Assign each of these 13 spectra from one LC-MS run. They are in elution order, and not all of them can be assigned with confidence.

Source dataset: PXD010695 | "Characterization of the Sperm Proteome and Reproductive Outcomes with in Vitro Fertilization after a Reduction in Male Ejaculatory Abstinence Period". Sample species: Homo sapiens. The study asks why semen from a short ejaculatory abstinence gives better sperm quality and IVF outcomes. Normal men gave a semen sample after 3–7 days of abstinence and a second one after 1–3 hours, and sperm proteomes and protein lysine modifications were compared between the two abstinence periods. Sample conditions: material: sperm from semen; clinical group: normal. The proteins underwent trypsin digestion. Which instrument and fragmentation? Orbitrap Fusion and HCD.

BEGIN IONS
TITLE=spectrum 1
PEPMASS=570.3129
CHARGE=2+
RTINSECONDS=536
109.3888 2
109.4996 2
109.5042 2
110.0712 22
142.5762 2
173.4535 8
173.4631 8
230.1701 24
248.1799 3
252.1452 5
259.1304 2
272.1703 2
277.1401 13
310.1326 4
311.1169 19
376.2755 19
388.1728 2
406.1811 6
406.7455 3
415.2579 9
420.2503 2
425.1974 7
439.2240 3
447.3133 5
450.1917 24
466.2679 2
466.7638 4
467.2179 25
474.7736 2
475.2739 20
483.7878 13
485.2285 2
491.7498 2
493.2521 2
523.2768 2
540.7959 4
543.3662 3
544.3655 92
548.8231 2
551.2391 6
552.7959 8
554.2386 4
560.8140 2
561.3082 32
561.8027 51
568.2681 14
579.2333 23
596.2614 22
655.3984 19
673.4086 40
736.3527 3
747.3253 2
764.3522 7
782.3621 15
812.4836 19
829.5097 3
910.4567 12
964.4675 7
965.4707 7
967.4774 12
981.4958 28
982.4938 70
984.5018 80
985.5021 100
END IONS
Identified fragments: 376.2755 (y1); 447.3133 (y2); 544.3655 (y3); 673.4086 (y4); 829.5097 (y5); 415.2579 (y5^2); 483.7878 (y6^2); 311.1169 (b2); 467.2179 (b3); 596.2614 (b4); 764.3522 (b6); 655.3984 (y4-H2O); 812.4836 (y5-NH3); 406.7455 (y5-NH3^2); 475.2739 (y6-NH3^2); 450.1917 (b3-NH3); 579.2333 (b4-NH3); 747.3253 (b6-NH3); 439.2240 (a3); 568.2681 (a4); 736.3527 (a6); 561.3082 (parent-H2O^2); 561.8027 (parent-NH3^2); 110.0712 (imm. H); 230.1701 (whole tag)
Assignment: [Acetyl]-MHREPAK[TMT6plex] (firm)
Intensity explained: 53%
Backbone bonds with an ion: 6 of 6
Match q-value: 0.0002

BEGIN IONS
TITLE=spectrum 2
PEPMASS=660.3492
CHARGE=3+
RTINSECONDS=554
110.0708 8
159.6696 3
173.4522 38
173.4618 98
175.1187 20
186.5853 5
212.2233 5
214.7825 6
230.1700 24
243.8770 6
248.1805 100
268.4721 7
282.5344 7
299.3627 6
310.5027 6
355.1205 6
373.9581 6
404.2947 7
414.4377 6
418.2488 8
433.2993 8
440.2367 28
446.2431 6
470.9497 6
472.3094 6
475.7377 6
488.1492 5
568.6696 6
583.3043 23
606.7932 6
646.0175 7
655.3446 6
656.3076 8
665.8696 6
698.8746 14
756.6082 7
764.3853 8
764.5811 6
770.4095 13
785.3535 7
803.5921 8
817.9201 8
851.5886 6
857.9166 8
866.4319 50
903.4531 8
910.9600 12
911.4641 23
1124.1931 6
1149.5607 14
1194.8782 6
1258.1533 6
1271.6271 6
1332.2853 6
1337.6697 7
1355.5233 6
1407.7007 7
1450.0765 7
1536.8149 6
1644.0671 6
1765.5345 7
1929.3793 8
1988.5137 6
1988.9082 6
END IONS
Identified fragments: nothing assigned
Assignment: unidentified

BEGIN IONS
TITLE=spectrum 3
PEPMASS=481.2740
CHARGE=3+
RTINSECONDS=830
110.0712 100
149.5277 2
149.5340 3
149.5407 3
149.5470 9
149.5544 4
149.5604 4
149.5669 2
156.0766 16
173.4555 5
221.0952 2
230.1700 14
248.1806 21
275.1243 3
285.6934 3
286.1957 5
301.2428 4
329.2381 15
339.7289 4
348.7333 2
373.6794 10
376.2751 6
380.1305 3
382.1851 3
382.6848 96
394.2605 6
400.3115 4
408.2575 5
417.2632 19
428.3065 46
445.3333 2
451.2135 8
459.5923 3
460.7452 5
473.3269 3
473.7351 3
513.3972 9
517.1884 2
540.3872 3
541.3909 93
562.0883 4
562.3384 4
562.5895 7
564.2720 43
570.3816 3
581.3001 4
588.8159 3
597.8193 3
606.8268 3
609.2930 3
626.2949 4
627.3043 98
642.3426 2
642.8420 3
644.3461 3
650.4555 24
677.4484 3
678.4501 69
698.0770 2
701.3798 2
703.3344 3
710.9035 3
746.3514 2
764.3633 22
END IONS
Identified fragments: nothing assigned
Assignment: no peptide assigned

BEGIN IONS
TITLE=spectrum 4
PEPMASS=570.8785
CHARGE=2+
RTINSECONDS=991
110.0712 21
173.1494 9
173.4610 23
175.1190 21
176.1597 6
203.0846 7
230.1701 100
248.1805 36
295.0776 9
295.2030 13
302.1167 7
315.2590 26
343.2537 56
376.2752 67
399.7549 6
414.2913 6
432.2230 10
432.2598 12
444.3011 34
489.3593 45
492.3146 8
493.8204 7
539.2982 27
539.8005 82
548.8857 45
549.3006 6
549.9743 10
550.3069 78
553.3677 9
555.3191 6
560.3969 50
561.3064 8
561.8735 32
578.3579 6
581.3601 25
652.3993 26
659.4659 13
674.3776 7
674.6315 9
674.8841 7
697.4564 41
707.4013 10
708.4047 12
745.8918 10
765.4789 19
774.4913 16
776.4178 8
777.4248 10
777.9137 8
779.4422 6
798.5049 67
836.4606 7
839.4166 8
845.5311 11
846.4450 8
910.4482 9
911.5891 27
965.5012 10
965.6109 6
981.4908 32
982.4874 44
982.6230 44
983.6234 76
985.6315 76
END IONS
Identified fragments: nothing assigned
Assignment: unassigned

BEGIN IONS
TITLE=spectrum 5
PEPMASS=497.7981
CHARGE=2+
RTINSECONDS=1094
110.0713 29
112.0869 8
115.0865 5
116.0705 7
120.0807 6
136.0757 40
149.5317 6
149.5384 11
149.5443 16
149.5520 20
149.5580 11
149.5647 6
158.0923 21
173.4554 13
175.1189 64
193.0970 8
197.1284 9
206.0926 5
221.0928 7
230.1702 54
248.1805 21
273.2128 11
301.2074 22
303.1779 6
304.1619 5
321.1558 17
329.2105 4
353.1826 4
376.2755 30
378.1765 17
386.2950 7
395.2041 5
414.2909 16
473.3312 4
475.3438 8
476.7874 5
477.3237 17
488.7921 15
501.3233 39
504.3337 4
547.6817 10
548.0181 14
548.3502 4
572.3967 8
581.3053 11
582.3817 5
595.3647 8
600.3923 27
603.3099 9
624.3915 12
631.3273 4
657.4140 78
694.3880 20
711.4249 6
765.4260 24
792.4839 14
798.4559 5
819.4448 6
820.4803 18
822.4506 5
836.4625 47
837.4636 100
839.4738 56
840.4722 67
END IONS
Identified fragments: nothing assigned
Assignment: no peptide assigned

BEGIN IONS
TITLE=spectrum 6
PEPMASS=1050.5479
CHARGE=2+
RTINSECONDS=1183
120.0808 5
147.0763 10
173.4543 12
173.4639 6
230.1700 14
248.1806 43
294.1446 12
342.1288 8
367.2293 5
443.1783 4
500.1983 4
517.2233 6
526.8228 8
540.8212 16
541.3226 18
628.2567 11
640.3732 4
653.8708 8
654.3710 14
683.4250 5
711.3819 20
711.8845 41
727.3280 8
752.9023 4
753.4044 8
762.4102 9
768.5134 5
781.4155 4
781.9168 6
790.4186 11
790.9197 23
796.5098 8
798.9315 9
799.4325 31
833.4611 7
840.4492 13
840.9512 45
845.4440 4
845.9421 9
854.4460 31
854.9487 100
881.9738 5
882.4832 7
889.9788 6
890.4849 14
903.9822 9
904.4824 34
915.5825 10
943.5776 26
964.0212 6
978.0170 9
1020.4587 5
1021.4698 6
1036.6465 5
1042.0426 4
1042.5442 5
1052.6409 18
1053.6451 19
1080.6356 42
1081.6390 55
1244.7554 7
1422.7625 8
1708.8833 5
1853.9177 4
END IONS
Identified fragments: nothing assigned
Assignment: no confident match

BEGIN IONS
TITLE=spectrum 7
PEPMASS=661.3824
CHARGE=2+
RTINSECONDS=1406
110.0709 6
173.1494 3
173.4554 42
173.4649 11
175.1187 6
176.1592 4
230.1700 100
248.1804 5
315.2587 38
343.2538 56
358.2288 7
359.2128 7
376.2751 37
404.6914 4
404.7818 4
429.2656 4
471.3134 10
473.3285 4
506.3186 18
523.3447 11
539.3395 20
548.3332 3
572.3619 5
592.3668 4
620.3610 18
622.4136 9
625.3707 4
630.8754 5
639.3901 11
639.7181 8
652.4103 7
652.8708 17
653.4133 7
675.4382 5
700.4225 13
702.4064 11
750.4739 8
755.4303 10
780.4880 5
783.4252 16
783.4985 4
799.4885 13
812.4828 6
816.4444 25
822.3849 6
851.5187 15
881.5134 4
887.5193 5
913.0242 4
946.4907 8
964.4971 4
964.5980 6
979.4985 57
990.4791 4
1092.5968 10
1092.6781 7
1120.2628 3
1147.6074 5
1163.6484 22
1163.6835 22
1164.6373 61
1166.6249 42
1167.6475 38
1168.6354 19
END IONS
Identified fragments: 376.2751 (y1); 473.3285 (y2); 816.4444 (y5); 343.2538 (b1); 506.3186 (b2); 946.4907 (b6); 315.2587 (a1); 652.8708 (parent-NH3^2); 230.1700 (whole tag)
Assignment: [TMT6plex]-LYMPDPK[TMT6plex] (speculative)

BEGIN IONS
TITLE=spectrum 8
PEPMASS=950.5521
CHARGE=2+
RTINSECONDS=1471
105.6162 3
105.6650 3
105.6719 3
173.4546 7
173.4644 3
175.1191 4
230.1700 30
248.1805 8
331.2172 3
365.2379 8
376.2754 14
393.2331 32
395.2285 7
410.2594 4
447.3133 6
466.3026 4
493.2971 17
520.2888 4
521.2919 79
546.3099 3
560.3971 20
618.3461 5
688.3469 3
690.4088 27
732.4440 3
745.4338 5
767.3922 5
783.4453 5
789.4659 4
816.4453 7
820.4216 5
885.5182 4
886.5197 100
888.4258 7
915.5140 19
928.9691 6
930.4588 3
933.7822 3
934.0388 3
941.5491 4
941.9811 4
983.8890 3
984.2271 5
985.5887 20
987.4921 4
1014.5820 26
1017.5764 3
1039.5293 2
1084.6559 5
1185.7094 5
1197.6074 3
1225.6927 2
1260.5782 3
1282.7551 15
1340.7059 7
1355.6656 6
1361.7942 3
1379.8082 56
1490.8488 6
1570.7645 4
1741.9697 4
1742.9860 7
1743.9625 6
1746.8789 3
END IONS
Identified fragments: nothing assigned
Assignment: no peptide assigned
Several fragments fit a peptide of similar m/z: [TMT6plex]-TSQGTSFTFGGLNQAR, 2+, precursor 950.98. Ions: 175.1191 (y1); 546.3099 (b3); 1039.5293 (b8); 1197.6074 (y11); 1355.6656 (y13); 1570.7645 (y15)

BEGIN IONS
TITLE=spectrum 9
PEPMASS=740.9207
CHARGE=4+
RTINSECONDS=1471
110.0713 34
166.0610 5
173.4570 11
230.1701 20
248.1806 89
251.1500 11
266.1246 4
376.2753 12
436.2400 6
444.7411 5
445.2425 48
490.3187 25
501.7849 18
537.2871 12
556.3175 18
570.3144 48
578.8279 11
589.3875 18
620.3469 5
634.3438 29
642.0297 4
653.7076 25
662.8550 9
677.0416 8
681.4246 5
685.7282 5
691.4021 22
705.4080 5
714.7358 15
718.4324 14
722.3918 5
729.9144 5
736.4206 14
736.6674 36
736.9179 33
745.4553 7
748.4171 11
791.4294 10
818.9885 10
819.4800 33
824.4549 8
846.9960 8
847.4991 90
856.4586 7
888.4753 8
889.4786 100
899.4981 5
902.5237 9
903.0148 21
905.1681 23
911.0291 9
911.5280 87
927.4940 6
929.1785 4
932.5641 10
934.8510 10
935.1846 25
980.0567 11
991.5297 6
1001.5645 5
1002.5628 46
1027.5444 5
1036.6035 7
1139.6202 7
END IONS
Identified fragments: nothing assigned
Assignment: no peptide assigned

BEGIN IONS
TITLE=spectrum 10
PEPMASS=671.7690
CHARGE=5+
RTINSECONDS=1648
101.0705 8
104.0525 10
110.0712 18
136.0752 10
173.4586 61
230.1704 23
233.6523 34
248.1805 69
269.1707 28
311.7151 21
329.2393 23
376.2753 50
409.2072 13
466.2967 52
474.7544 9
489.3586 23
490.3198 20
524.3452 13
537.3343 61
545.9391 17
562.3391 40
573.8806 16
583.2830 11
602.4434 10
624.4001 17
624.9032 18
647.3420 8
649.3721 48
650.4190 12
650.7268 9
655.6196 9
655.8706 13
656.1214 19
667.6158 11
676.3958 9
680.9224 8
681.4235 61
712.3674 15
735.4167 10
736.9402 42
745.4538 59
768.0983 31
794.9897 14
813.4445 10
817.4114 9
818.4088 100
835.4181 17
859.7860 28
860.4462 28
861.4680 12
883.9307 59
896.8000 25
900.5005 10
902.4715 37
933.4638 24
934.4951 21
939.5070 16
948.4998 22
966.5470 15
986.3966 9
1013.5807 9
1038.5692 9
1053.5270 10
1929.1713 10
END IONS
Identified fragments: nothing assigned
Assignment: unidentified

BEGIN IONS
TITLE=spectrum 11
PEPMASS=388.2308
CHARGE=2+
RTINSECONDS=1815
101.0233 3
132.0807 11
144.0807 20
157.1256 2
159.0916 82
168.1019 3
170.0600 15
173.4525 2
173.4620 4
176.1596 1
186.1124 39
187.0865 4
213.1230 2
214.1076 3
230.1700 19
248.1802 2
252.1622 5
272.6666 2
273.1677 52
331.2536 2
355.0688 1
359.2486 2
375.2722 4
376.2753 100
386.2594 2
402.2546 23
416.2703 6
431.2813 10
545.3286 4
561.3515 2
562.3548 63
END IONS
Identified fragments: nothing assigned
Assignment: no peptide assigned

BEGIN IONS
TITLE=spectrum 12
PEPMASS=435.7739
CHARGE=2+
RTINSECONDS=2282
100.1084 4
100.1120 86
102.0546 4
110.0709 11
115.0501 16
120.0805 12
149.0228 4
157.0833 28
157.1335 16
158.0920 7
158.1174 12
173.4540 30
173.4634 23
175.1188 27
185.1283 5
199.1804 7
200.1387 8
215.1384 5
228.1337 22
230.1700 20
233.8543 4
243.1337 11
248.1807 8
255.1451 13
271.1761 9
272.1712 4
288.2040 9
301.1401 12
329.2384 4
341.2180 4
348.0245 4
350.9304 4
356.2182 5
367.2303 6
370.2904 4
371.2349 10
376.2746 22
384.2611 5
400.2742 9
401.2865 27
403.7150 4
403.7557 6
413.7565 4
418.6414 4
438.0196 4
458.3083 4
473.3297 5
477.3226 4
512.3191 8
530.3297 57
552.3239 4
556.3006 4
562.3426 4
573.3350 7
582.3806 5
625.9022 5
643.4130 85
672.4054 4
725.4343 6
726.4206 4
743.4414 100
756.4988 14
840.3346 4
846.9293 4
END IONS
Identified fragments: nothing assigned
Assignment: unidentified

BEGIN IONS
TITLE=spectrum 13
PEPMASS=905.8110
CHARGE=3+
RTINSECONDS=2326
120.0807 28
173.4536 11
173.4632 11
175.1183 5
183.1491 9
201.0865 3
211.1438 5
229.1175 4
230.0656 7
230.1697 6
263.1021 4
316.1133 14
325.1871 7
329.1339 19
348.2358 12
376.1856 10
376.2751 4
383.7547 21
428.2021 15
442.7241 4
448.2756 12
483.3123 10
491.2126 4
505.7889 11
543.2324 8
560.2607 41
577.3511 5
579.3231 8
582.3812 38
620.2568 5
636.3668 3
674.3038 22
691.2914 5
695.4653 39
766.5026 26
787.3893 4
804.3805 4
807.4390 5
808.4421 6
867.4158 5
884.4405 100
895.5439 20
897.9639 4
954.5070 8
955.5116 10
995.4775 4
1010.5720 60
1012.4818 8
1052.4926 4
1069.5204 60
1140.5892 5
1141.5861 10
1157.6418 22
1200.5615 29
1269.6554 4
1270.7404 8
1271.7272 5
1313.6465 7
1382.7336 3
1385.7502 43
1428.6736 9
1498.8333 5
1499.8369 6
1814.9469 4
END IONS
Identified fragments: nothing assigned
Assignment: no peptide assigned